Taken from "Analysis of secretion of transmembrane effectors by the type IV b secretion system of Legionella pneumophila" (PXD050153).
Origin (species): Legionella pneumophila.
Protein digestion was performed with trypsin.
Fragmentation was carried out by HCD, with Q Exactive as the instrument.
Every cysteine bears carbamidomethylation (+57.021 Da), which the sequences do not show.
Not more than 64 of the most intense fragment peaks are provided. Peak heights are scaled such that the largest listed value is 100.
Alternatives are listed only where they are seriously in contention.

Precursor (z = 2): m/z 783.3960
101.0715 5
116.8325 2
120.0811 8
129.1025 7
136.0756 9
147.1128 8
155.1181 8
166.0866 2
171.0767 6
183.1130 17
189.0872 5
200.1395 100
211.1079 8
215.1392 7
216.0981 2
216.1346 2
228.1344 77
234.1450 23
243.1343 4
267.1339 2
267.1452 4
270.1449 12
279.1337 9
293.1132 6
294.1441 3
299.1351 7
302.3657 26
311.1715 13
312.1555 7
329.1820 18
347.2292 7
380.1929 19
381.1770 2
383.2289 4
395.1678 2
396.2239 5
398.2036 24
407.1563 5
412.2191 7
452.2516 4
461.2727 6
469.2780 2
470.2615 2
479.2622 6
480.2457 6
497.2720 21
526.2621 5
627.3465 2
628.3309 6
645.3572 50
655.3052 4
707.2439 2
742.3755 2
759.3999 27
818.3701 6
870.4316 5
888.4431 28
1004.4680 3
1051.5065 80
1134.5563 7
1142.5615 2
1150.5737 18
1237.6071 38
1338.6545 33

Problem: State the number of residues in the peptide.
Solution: Length: 14 residues.

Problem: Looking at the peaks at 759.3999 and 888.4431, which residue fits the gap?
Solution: They sit 129.0432 apart, and that matches glutamate (E) (residue mass 129.0426).

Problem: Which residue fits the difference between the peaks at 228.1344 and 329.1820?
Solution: The two peaks differ by 101.0476; this matches threonine (T), residue mass 101.0477.

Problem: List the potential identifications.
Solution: NLTSVYENPSNISK, confident

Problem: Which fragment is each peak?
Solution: 129.1025 y1-H2O, 136.0756 Imm-Y, 147.1128 y1, 171.0767 internal-TS-H2O, 189.0872 internal-TS, 200.1395 a2, 211.1079 b2-NH3, 215.1392 internal-LT, 216.1346 y2-H2O, 228.1344 b2, 234.1450 y2, 293.1132 internal-YE, 299.1351 internal-NPS, 311.1715 b3-H2O, 312.1555 b3-NH3, 329.1820 b3, 347.2292 y3, 398.2036 b4-H2O, 407.1563 internal-YEN, 412.2191 internal-PSNI, 461.2727 y4, 497.2720 b5-H2O, 526.2621 y9^2, 627.3465 y6-H2O, 628.3309 y6-NH3, 645.3572 y6, 742.3755 y7-NH3, 759.3999 y7, 870.4316 y8-H2O, 888.4431 y8, 1051.5065 y9, 1150.5737 y10, 1237.6071 y11, 1338.6545 y12

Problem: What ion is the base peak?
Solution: The identity of the m/z 200.1395 peak is a2: the first 2 residues (NL), charge 1+, minus CO.